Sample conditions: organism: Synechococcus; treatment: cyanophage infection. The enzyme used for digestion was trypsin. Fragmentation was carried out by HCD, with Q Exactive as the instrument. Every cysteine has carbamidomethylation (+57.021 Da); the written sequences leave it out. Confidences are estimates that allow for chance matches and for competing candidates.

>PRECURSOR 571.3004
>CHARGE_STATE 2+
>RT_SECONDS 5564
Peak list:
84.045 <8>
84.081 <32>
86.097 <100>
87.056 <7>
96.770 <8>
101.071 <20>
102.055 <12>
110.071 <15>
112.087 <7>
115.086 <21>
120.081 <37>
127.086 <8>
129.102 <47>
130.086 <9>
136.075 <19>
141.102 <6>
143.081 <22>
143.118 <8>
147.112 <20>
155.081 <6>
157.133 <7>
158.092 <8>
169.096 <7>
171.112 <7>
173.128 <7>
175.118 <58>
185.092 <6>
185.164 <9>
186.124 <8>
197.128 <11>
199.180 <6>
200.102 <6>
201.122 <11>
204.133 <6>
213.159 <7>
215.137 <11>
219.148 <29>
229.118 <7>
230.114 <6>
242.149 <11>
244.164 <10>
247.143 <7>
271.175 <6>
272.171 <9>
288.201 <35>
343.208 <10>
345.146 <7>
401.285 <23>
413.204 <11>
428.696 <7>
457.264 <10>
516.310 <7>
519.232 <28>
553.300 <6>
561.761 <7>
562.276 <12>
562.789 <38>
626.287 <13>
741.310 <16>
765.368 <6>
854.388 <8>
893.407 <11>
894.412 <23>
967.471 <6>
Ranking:
  REQPDDLLR [99%]
PTMs: none
Elemental formula: C47H80N16O17
Share of listed intensity explained: 38%
Bond coverage: 4 of 8
Order taken from the database: R1-D5
Peak labels:
mz,ion
84.045,imm. E-H2O
86.097,imm. L/I
101.071,imm. Q
102.055,imm. E
112.087,imm. R-NH3
158.092,y1-NH3
175.118,y1
271.175,y2-NH3
288.201,y2
401.285,y3
516.310,y4
562.789,p-NH3 2+
626.287,b5
741.310,b6
854.388,b7
967.471,b8